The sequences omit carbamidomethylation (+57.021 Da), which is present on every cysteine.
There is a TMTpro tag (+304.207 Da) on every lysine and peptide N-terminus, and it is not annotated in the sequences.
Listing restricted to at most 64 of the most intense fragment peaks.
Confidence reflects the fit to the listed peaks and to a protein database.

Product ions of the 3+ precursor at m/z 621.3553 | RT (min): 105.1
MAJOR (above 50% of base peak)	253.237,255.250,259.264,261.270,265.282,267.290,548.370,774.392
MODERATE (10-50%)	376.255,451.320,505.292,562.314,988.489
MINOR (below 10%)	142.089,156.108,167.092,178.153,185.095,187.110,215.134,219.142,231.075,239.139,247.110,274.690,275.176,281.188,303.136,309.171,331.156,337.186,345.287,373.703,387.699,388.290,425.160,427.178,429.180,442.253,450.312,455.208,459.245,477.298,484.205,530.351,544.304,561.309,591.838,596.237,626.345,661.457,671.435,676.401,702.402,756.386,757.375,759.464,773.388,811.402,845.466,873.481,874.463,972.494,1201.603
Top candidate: AEGPDVDVNLPK 99%
PTMs: only the fixed ones | Monoisotopic mass: 1861.0442 Da | Precursor mass error: -0.1 ppm | Intensity explained: 32% | Backbone bonds with an ion: 8 of 11 | Order not shown by the fragments: P4-D5, V6-D7, V8-N9
Peak identities:
b5 774.392
y2 548.370
b7 988.489
b3 562.314
b2 505.292
y1 451.320
b1 376.255
b5-H2O 756.386
y3 661.457
y2 2+ 274.690
b3-H2O 544.304
a2 477.298
b9 1201.603

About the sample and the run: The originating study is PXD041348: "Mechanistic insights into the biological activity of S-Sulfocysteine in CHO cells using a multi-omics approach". Sample species: Cricetulus griseus. The sample: run type: fraction series; strain: CHO-K1 GS; material: cells; extract: tryptic peptides, high pH reversed-phase fraction; fraction: fraction 2. Cleavage enzyme: trypsin. Instrument used: timsTOF Pro.